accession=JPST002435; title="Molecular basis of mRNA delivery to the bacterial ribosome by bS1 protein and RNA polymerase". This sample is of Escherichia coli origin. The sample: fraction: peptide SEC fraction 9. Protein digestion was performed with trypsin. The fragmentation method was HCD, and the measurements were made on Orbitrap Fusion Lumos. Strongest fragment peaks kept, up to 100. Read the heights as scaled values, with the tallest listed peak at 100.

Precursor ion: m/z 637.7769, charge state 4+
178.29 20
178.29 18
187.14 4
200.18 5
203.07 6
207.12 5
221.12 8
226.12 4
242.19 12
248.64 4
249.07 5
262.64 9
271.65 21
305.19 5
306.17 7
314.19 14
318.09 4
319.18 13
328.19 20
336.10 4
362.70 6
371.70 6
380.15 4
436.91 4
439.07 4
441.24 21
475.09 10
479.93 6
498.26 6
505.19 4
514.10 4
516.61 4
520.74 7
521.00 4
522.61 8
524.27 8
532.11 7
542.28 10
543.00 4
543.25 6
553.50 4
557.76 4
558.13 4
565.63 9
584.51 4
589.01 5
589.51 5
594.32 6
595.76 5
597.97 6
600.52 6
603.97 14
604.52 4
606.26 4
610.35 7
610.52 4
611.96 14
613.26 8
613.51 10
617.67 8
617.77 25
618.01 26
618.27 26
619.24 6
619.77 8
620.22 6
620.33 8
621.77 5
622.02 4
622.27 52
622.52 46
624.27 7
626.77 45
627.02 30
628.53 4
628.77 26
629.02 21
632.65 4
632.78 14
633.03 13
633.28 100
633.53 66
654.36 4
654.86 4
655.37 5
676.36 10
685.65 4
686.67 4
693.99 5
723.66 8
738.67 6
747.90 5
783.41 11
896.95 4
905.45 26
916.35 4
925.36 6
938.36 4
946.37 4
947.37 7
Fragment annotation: {"y2 +DD": 249.07, "y3 +S": 336.10, "y4 +D(+23.96)": 475.09, "y18++": 947.37, "b3 +RFH": 441.24, "b3++": 221.12, "b4 +T": 542.28, "b4++": 271.65, "b5 +L": 655.37, "b5++": 328.19, "b6++ +S": 371.70, "b12++": 654.86, "b12+++": 436.91, "b13+++ +E": 479.93, "b14++ +G": 747.90, "b15++ +A": 783.41, "b15+++": 522.61, "b16+++ +E": 565.63, "b17++ +D": 905.45, "b17+++": 603.97, "y3-H2O": 318.09, "y5-H2O": 558.13, "y18-H2O++": 938.36, "b4-H2O": 524.27, "b4-H2O++": 262.64, "b5-H2O++": 319.18, "b6-H2O++": 362.70, "prec-H2O++++": 633.28, "prec-NH3++++": 633.53, "internal-DYT": 380.15}
What it could be:
1. RFHTLSGGKPQVEGAEDYTDSDD with an aluminium ion in place of three protons (+23.958 Da); the site is not settled - fairly high